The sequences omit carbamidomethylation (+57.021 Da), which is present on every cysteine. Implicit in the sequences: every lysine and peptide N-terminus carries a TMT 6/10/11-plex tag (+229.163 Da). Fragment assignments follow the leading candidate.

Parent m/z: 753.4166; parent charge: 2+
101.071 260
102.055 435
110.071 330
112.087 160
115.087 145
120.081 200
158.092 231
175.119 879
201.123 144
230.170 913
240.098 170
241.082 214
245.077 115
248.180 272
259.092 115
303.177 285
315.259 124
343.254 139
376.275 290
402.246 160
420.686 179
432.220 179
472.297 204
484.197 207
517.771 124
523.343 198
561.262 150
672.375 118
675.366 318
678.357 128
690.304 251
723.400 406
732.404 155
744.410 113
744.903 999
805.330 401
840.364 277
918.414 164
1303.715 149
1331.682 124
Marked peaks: 175.119 = y1 +R; 402.246 = y3 +NL; 678.357 = y5 +FE; 517.771 = y8^2+ +AER; 343.254 = b1 +L; 472.297 = b2 +E; 672.375 = b4 +AE; 158.092 = y1-NH3; 315.259 = a1; 744.410 = parent-H2O^2+; 744.903 = parent-NH3^2+; 102.055 = imm. E; 112.087 = imm. R-NH3; 120.081 = imm. F; 230.170 = whole tag
Likeliest peptide: LEAERFENLR - firm
Modified residues: only the fixed ones
Error: -1.0 ppm
Cleavages seen: 6 of 9
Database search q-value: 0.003
Taxon: Mus musculus
Residues the ladder does not order: A3-E4, F6-E7, N8-L9

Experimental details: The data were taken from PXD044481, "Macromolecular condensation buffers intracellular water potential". Taxon: Mus musculus. Lysis in urea, Lys-C/trypsin digestion, TMT10plex labelling, pooled, basic pH reverse-phase fractionation into 18 fractions, nanoLC-MS/MS on Q Exactive Plus, data-dependent acquisition. Conditions of this sample: material: primary lung fibroblasts; tmt channels: control, hypoosmotic, hyperosmotic, low temperature, high temperature (duplicates) mixed in one run. Digestion protease: trypsin. The data were collected using HCD fragmentation.